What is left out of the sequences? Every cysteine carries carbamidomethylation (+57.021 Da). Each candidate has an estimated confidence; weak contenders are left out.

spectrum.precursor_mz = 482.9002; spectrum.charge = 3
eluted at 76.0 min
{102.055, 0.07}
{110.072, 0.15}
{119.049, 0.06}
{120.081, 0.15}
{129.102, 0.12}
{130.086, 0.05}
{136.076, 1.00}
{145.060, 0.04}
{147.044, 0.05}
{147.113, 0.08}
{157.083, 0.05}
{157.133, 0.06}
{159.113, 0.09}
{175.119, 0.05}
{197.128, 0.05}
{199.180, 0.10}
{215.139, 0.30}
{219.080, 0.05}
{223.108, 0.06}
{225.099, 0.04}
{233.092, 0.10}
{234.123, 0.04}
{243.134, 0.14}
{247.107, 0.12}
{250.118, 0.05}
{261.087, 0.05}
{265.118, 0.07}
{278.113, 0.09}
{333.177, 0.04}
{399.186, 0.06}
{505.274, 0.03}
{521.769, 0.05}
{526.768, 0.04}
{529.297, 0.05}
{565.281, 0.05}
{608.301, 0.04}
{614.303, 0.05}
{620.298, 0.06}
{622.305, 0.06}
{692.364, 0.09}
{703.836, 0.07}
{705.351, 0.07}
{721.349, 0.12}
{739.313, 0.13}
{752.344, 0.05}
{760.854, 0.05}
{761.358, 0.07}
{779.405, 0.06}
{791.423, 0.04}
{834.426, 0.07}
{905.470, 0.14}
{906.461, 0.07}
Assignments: 175.119 = y1, 505.274 = y4, 620.298 = y5, 721.349 = y6, 834.426 = y7, 905.470 = y8, 526.768 = y9(2+), 608.301 = y10(2+), 145.060 = b2, 120.081 = Imm-F, 136.076 = Imm-Y
First choice: SGSYFALTDDSKR (confident)
Share of listed intensity explained: 36%; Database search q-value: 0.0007; Protein: tRNA (guanine-N(7)-)-methyltransferase non-catalytic subunit WDR4 (WDR4, P57081); Neutral mass: 1445.679 Da; Residues whose order the peaks leave open: S1-G2, D10-K12

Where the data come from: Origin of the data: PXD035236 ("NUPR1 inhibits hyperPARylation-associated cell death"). Sampled organism(s): Homo sapiens. Experimental condition: strain: MiaPaCa-2; material: cell lysate immunoprecipitate; treatment: control (complete DMEM); time: 24 h; extract: anti-GFP immunoprecipitation (GFP-Trap). Digestion of the proteins employed trypsin. MS instrument: Q Exactive Plus | fragmentation: HCD.